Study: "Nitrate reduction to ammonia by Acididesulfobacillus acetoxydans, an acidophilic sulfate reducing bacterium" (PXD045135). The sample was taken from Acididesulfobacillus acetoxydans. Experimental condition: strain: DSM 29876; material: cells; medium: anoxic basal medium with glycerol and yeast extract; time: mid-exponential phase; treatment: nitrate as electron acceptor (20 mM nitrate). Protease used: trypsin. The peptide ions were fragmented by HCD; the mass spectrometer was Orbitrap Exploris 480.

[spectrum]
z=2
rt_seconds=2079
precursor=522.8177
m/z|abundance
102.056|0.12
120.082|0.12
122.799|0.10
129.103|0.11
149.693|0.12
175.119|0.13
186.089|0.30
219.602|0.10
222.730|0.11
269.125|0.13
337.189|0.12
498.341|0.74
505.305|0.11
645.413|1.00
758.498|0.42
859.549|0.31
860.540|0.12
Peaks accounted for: 175.119 [y1], 498.341 [y4], 645.413 [y5], 758.498 [y6], 859.549 [y7], 186.089 [b2], 269.125 [b3-18], 120.082 [immonium F]
Hits:
* ANTLFPLLR, probability 0.99
Modified residues: none
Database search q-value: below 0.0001
Taxon: Acididesulfobacillus acetoxydans
Precursor neutral mass: 1043.621 Da
Order taken from the database: A1-N2, P6-L8